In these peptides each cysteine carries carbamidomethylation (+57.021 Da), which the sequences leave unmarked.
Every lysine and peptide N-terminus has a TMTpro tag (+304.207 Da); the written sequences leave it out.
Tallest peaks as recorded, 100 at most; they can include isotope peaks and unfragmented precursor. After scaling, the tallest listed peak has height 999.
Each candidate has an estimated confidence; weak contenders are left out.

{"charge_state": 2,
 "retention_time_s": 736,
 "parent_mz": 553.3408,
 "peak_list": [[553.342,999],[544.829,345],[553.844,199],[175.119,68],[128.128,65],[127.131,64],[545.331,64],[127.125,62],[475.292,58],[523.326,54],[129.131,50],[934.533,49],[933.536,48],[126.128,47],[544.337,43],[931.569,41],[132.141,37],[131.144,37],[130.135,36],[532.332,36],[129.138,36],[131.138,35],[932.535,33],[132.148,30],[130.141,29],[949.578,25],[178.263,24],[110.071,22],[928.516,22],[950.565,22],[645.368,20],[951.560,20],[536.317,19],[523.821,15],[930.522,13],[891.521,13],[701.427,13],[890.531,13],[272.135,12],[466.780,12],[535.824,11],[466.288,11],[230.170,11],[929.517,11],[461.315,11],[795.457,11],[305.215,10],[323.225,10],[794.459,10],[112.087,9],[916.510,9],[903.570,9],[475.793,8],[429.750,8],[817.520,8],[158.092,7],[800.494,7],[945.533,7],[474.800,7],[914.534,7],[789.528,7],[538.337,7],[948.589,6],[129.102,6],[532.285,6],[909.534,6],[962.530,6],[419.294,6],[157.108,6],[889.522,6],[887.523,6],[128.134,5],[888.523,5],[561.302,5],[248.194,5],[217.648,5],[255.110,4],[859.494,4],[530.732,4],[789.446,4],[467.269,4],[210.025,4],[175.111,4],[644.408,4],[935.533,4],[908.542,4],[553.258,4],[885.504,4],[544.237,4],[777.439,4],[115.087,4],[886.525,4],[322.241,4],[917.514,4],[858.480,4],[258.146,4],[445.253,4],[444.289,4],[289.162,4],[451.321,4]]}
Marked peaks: imm R-NH3 = 112.09, tag reporter = 126.13, tag reporter = 127.13, tag reporter = 127.13, tag reporter = 128.13, tag reporter = 128.13, tag reporter = 129.13, tag reporter = 129.14, tag reporter = 130.14, tag reporter = 130.14, tag reporter = 131.14, tag reporter = 131.14, tag reporter = 132.14, tag reporter = 132.15, y1-H2O = 157.11, y1-NH3 = 158.09, y1 = 175.12, int(ISG) = 258.15, y2-NH3 = 272.14, y2 = 289.16, tag ion = 305.22, y4 = 445.25, b1 = 461.32, b6²⁺ = 466.29, y5 = 532.29, precursor-H2O²⁺ = 544.34, precursor-NH3²⁺ = 544.83, precursor-NH3²⁺ iso1 = 545.33, precursor²⁺ = 553.34, precursor²⁺ iso1 = 553.84, b3-NH3 = 644.41, y6 = 645.37, b4-NH3 = 701.43, a5 = 789.53, b5-NH3 = 800.49, b5 = 817.52, a6 = 903.57, b6-NH3 = 914.53, b6 = 931.57
Leading candidate: RISGVNR - 0.95
Elemental formula: C40[13C]7H85N15[15N]2O13
Precursor mass error: -1.6 ppm
Matched intensity: 77%
Protein match: NADH dehydrogenase [ubiquinone] 1 alpha subcomplex subunit 1 (Ndufa1, O35683)
Measured neutral mass: 1104.667 Da

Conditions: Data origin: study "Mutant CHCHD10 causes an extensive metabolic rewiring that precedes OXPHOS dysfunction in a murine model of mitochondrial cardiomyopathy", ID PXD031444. Biological source: Mus musculus. Sample details: material: heart. Peptides were produced with trypsin as the protease. Acquisition: HCD on Orbitrap Fusion Lumos.